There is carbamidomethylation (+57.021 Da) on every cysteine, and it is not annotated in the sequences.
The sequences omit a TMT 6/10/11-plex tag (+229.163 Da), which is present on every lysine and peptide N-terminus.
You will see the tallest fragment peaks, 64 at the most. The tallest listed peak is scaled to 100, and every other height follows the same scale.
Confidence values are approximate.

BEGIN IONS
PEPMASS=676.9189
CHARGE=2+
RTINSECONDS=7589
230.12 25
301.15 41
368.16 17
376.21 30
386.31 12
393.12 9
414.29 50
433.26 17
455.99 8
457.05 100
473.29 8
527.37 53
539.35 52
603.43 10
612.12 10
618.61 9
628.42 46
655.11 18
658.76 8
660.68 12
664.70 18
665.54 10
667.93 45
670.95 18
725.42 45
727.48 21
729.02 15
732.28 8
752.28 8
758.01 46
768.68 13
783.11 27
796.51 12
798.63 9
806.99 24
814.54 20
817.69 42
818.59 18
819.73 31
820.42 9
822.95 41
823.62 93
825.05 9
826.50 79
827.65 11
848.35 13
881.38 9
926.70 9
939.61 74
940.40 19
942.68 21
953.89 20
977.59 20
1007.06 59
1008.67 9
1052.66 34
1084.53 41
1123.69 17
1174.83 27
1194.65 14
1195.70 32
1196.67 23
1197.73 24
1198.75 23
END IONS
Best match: AIITWYK 0.99
Mods: only the fixed ones
Monoisotopic mass: 1351.8270 Da
Error: -2.7 ppm
Matched intensity: 37%
Backbone bonds with an ion: 6 of 6
From protein: Basement membrane-specific heparan sulfate proteoglycan core protein (HSPG2, P98160)
Neutral mass: 1351.823 Da
Residues whose order the peaks leave open: none
Annotation: [(301.15, "b1"), (376.21, "y1"), (386.31, "a2"), (414.29, "b2"), (527.37, "b3"), (539.35, "y2"), (628.42, "b4"), (667.93, "precursor-H2O²⁺"), (725.42, "y3"), (796.51, "b5-H2O"), (814.54, "b5"), (826.50, "y4"), (827.65, "y4 13C"), (939.61, "y5"), (977.59, "b6"), (1052.66, "y6")]

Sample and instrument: Sample species: Homo sapiens. Enzyme: trypsin. Fragmentation was carried out by CID, with Orbitrap Fusion as the instrument. The fragment scans are low resolution (about ±0.5 m/z).